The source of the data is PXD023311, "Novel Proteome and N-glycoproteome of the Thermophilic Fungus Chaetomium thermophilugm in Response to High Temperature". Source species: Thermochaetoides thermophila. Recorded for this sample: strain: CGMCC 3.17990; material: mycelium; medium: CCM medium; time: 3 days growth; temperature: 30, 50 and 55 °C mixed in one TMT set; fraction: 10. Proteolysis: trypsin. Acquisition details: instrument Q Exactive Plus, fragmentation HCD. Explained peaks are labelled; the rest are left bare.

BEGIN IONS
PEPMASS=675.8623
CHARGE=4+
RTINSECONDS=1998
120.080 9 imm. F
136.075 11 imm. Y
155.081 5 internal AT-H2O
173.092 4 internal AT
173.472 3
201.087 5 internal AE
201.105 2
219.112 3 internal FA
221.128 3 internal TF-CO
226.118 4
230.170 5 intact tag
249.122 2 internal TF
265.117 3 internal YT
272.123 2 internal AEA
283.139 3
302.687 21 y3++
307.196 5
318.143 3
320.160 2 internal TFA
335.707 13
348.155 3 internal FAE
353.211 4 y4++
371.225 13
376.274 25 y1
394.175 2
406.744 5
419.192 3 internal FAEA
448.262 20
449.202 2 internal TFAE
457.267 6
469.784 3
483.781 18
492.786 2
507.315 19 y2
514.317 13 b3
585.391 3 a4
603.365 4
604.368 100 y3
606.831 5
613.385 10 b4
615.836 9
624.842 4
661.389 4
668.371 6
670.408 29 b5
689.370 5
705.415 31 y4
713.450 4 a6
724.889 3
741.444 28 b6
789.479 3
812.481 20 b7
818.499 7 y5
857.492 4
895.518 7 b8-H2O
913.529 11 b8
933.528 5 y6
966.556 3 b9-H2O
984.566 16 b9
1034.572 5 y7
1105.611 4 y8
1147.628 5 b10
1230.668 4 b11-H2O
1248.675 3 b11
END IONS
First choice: (tmt)-LGNVGAATAYTFAEATDITPMK(tmt) (confidence 99%)
Mods: a TMT 6/10/11-plex tag on the N-terminus and a TMT 6/10/11-plex tag on K22; Calculated monoisotopic mass: 2699.4246 Da; Precursor error: -1.7 ppm; Share of listed intensity explained: 75%; Bonds covered: 17 of 21; Residues the ladder does not order: L1-N3, F12-E14